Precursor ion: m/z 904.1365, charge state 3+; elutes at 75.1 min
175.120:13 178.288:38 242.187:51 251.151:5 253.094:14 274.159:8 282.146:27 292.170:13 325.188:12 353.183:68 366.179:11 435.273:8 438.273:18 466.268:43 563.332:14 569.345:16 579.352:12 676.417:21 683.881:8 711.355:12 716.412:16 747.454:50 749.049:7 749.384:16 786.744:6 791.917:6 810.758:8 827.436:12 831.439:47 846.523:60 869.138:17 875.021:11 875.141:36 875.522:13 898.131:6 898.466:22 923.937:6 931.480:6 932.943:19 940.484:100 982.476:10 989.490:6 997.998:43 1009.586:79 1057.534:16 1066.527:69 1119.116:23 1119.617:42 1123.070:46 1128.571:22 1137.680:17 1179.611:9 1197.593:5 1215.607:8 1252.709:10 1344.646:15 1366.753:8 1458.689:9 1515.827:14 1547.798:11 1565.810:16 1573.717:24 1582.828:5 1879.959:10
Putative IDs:
- (pyro)-QVAAILHDPEASENDKYVALQFLR, 99%
Molecular formula: C122H188N32O38; Share of listed intensity explained: 76%; Backbone bonds with an ion: 19 of 23; Protein's organism: Escherichia coli; Neutral mass: 2709.388 Da; Residues whose order the peaks leave open: Q1-A3, P9-E10, F22-L23
Interpreted peaks:
175.120  y1
435.273  y3
563.332  y4
676.417  y5
747.454  y6
846.523  y7
1009.586  y8
1137.680  y9
569.345  y9(2+)
1252.709  y10
1366.753  y11
683.881  y11(2+)
1582.828  y13
791.917  y13(2+)
827.436  y14(2+)
1879.959  y16
940.484  y16(2+)
997.998  y17(2+)
1066.527  y18(2+)
1123.070  y19(2+)
1179.611  y20(2+)
282.146  b3
353.183  b4
466.268  b5
579.352  b6
716.412  b7
831.439  b8
1057.534  b10
1128.571  b11
1215.607  b12
1344.646  b13
1458.689  b14
1573.717  b15
932.943  b17(2+)
982.476  b18(2+)
1565.810  y13-17
931.480  y16-18(2+)
989.490  y17-17(2+)
1197.593  b12-18
923.937  b17-18(2+)
325.188  a4
438.273  a5
898.131  precursor-18(3+)
898.466  precursor-17(3+)
251.151  internal-LH
253.094  internal-HD
366.179  internal-LHD

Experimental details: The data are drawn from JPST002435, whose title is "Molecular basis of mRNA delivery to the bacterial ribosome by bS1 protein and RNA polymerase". Sampled organism(s): Escherichia coli. Recorded for this sample: fraction: peptide SEC fraction 7. Peptides were produced with trypsin as the protease. Note that the data were acquired on Orbitrap Fusion Lumos with HCD fragmentation.